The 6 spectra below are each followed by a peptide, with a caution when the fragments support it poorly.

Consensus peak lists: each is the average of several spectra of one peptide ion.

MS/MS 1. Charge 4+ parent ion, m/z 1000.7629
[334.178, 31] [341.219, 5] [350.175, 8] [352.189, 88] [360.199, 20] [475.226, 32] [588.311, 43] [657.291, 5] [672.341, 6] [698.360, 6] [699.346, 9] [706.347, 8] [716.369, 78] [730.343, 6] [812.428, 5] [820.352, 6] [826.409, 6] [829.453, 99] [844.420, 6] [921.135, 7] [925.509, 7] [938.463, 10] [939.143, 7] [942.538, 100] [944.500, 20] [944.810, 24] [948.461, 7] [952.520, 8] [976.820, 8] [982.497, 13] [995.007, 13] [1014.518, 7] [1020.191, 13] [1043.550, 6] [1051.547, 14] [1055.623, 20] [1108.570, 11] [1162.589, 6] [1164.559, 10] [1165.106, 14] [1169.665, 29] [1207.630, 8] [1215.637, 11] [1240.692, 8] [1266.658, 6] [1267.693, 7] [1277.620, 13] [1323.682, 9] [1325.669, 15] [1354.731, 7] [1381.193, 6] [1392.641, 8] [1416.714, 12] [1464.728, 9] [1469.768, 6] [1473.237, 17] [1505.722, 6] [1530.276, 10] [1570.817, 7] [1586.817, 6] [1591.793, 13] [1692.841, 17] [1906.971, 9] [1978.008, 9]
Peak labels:
* 341.219 = NIL internal
* 350.175 = y6-NH3++
* 360.199 = y3
* 475.226 = y4
* 588.311 = y5
* 698.360 = y6-H2O
* 699.346 = y6-NH3
* 716.369 = y6
* 812.428 = y7-NH3
* 829.453 = y7
* 844.420 = b21+++
* 925.509 = y8-NH3
* 942.538 = y8
* 1055.623 = y9
* 1169.665 = y10
* 1240.692 = y11
* 1267.693 = y23-H2O++
* 1354.731 = y12
* 1469.768 = y13
Rank 1: DYSQYYRTIEELQN[+0.9840]KILTATVDNANILLQIDNAR (confidence 0.85) / another sequence or form (confidence 0.15)

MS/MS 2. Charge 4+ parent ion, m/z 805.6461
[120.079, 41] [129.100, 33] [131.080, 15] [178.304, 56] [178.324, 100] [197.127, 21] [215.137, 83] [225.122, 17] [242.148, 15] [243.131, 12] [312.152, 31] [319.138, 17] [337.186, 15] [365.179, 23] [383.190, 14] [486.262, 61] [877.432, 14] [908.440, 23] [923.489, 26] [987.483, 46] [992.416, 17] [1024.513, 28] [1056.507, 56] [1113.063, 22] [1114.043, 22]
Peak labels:
* 120.079 = imm. F
* 129.100 = y1-H2O
* 197.127 = a2
* 225.122 = b2
* 242.148 = GAL internal
* 312.152 = b3
* 319.138 = GFN internal
* 365.179 = b4-H2O
* 383.190 = b4
* 486.262 = y5
* 908.440 = y19++
* 923.489 = y10-CH4SO
* 987.483 = y10
* 1056.507 = y23-H2O++
* 1113.063 = y24-H2O++
Rank 1: E[-18.0106]LSAEGFNFIGTGVSGGEEGALKGPSIM[+15.9949]PGGQK (confidence 0.60) / another sequence or form (confidence 0.40)

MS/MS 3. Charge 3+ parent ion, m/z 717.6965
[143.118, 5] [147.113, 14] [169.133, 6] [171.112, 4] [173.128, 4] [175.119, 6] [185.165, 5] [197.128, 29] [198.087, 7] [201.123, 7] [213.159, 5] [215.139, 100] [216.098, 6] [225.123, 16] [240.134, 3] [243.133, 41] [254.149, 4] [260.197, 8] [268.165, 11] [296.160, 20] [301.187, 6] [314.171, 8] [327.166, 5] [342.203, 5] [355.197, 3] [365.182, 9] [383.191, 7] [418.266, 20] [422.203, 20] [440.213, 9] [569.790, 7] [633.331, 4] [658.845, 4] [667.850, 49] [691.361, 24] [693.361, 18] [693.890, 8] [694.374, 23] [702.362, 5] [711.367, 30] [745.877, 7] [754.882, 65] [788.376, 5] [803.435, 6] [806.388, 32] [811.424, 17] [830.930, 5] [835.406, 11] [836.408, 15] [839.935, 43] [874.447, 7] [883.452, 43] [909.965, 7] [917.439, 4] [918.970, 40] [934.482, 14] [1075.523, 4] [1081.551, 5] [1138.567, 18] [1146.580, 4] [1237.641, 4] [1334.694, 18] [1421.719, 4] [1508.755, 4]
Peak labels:
* 147.113 = y1
* 198.087 = ASG-H2O internal
* 201.123 = y4-NH3++
* 215.139 = a2
* 216.098 = ASG internal
* 225.123 = b2-H2O
* 243.133 = b2
* 254.149 = PVG internal
* 260.197 = y2
* 296.160 = b3-H2O
* 314.171 = b3
* 383.191 = b4-H2O
* 418.266 = y4
* 440.213 = b5-H2O
* 658.845 = y13-NH3++
* 691.361 = y7
* 788.376 = y8-NH3
Rank 1: ELASGLSC[+57.0215]PVGFKNGTDGTIK (confidence 0.90)

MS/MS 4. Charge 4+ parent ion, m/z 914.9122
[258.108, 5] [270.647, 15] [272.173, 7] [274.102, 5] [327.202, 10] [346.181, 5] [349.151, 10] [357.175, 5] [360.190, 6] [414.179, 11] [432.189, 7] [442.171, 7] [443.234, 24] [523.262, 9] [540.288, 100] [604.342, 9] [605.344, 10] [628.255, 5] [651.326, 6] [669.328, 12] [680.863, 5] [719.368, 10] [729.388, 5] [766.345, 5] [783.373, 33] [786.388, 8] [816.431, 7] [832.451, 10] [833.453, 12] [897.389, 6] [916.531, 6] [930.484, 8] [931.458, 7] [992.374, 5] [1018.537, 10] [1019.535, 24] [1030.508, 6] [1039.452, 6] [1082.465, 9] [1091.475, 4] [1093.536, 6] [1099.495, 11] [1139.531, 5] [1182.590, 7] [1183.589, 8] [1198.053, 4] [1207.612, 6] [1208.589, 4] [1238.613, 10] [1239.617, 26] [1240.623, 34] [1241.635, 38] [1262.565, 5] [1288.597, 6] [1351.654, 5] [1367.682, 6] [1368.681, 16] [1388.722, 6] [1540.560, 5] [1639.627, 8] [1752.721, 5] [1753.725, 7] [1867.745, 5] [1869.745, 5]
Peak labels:
* 270.647 = y5++
* 346.181 = y3
* 349.151 = YGQ internal
* 443.234 = y4
* 523.262 = y5-NH3
* 540.288 = y5
* 651.326 = y6-H2O
* 669.328 = y6
* 766.345 = y7-NH3
* 783.373 = y7
* 897.389 = y8-NH3
* 992.374 = b8
* 1039.452 = b18-H2O++
* 1082.465 = y10-NH3
* 1099.495 = y10
* 1198.053 = b21++
* 1208.589 = y22-NH3++
* 1262.565 = y11
* 1753.725 = b15
Rank 1: EGNDFYHEMTDSN[+0.9840]VIDKVSLVYGQMNEPPGNR (confidence 0.75) / EGN[+0.9840]DFYHEMTDSNVIDKVSLVYGQMNEPPGNR (confidence 0.10)

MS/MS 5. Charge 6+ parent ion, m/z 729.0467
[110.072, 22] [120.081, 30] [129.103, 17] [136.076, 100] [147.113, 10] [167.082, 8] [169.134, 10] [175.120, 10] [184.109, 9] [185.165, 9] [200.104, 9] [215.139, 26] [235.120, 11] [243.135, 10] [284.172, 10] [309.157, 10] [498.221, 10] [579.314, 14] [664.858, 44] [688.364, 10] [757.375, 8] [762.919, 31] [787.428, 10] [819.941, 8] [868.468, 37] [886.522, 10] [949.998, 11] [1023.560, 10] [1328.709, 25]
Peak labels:
* 110.072 = imm. H
* 120.081 = imm. F
* 129.103 = y1-H2O
* 136.076 = imm. Y
* 147.113 = y1
* 184.109 = y3-H2O++
* 200.104 = AAG internal
* 215.139 = a2
* 235.120 = PH internal
* 243.135 = b2
* 284.172 = y2
* 309.157 = PNP internal
* 498.221 = b5-H2O
* 579.314 = y16+++
* 664.858 = y12++
* 688.364 = y6
* 757.375 = b8
* 762.919 = y14++
* 787.428 = y7
* 819.941 = y15++
* 868.468 = y16++
* 949.998 = y17++
* 1023.560 = y9
* 1328.709 = y12
Rank 1: EIADSIGAYLFVDMAHVAGLVAAGVYPNPVPHAHVVTTTTHK (confidence 0.90)

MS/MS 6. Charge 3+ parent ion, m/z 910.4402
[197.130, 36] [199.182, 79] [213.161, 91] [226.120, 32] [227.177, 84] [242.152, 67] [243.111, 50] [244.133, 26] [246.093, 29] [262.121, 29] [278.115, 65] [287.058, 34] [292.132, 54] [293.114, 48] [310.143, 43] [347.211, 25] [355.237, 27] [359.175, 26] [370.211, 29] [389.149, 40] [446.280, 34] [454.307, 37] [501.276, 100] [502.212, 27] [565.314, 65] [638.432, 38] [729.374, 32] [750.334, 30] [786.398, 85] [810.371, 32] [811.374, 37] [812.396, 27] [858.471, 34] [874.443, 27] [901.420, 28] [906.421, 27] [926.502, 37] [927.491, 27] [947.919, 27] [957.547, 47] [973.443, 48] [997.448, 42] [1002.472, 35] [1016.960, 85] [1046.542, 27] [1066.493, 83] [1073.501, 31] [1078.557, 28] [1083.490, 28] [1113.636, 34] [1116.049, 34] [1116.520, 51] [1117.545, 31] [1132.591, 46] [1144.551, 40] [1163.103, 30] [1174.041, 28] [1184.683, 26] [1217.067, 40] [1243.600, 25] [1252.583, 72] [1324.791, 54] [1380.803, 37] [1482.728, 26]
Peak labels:
* 347.211 = y3
* 446.280 = y4
* 810.371 = y15++
* 874.443 = y8
* 927.491 = y9-H2O
* 947.919 = b18-H2O++
* 973.443 = b9
* 1046.542 = y10
* 1117.545 = y11
* 1163.103 = y22++
* 1482.728 = y14
Rank 1: EQM[+15.9949]GLVVEAHHHEVATAGQNEVATR (confidence 0.90)

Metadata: Taxon: Escherichia coli. Fragmentation type: HCD.